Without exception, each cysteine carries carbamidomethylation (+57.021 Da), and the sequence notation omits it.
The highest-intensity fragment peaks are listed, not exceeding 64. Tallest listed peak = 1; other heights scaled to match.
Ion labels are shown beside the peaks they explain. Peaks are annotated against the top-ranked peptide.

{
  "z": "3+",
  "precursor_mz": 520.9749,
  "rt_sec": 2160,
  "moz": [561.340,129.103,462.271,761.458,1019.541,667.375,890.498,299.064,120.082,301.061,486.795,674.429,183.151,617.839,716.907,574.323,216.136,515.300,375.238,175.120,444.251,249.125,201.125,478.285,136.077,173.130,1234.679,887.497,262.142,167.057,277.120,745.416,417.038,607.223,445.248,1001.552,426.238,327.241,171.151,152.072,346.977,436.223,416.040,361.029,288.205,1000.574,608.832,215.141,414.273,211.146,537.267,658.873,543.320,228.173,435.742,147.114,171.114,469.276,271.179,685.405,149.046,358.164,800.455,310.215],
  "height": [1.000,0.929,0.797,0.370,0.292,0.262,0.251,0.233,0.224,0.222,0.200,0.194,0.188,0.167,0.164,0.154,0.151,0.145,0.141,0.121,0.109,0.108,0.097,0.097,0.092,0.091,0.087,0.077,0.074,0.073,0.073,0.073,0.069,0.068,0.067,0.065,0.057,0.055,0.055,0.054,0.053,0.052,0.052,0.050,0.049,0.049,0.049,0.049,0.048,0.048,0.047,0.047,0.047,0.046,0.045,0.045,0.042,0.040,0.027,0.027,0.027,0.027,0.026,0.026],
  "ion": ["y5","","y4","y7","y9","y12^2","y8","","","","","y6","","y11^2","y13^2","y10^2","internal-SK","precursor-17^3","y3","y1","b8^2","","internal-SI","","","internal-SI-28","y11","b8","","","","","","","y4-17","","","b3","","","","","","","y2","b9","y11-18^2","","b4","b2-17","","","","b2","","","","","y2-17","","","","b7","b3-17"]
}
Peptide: KVVSKEESIVSSLR 99%
Modifications: none
Elemental formula: C67H121N19O23
Precursor mass error: +9.3 ppm
Order taken from the database: none

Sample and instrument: The sample analysed here came from Homo sapiens. Note that fragmentation was by HCD.